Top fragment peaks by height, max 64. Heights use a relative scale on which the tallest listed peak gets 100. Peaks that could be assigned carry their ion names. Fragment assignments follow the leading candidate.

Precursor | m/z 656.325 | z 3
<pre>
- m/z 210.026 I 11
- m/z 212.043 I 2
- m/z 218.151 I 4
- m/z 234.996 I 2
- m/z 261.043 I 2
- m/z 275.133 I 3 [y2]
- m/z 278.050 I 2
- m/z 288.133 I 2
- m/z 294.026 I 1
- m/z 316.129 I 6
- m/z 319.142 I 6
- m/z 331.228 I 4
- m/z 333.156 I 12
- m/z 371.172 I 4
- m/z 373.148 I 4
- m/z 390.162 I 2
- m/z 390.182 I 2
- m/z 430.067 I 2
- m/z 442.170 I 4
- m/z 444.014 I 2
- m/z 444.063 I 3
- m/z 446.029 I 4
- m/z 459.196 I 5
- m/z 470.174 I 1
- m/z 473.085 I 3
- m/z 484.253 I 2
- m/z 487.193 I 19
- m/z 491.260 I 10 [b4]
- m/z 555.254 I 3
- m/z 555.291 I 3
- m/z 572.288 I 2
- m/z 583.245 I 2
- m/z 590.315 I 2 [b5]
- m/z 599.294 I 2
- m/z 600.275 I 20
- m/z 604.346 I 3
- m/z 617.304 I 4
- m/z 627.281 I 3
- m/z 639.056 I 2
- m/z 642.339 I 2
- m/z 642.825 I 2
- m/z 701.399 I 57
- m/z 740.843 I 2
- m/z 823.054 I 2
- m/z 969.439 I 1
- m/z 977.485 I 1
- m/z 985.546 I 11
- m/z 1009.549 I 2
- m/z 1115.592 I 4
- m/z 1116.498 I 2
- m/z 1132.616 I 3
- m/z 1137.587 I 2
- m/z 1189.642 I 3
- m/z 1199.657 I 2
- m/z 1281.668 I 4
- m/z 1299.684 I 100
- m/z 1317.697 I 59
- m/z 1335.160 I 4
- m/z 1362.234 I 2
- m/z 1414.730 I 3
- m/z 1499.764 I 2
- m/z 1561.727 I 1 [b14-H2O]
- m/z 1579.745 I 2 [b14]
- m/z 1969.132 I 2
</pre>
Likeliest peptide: LVYDVC[+57.0215]SGMKPISELQQ
Estimated confidence: very likely, 90%
Molecular formula: C85H139N21O28S2
Calculated mass: 1965.9540 Da
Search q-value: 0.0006
Protein: Small ribosomal subunit protein mS46 (RSM28, Q03430)
Location: 345-361
Measured neutral mass: 1965.953 Da
Order not shown by the fragments: L1-D4, C6-E14

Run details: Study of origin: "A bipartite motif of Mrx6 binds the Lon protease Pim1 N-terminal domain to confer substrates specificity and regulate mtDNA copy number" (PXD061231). The sample under study is from Saccharomyces cerevisiae. Conditions of this sample: material: mitochondria. The protein sample was treated with trypsin for digestion. The spectra were recorded on impact II. The peak lists were processed by MaxQuant, which moves fragments of known charge to their 1+ m/z.